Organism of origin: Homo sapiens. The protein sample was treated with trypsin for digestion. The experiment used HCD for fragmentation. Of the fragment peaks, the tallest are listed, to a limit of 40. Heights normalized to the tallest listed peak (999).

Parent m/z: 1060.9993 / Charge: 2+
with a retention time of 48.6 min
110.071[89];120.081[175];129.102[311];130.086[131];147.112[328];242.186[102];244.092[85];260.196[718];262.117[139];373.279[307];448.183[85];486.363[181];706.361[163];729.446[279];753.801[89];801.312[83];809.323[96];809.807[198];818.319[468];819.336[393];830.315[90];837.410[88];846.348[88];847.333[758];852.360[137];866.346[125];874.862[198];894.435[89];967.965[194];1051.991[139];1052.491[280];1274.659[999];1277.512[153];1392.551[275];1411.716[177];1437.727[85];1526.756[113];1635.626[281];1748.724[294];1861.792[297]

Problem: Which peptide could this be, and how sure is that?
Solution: GQ[Deamidated]FNFDHPDAFDNELILK
Match confidence: 98%

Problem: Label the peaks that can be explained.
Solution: 110.07 -> H immonium | 120.08 -> F immonium | 129.10 -> y1-H2O | 130.09 -> y1-NH3 | 147.11 -> y1 | 242.19 -> y2-H2O | 244.09 -> internal NE | 260.20 -> y2 | 262.12 -> internal FN | 373.28 -> y3 | 448.18 -> b4 | 486.36 -> y4 | 706.36 -> y12²⁺ | 729.45 -> y6 | 753.80 -> b13²⁺ | 809.81 -> b14-NH3²⁺ | 818.32 -> b14²⁺ | 819.34 -> a7 | 830.32 -> b7-NH3 | 837.41 -> y14²⁺ | 847.33 -> b7 | 866.35 -> b15-NH3²⁺ | 874.86 -> b15²⁺ | 894.44 -> y15²⁺ | 967.97 -> y16²⁺ | 1051.99 -> precursor-H2O²⁺ | 1052.49 -> precursor-NH3²⁺ | 1274.66 -> y11 | 1277.51 -> b11 | 1392.55 -> b12 | 1411.72 -> y12 | 1526.76 -> y13 | 1635.63 -> b14 | 1748.72 -> b15 | 1861.79 -> b16

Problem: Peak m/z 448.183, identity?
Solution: The identity of the m/z 448.183 peak is b4: the first 4 residues (GQFN), charge 1+.

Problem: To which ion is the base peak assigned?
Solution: m/z 1274.659, ion y11, the last 11 residues (PDAFDNELILK), charge 1+.

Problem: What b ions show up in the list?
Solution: b4, b7, b11, b12, b13, b14, b15 and b16.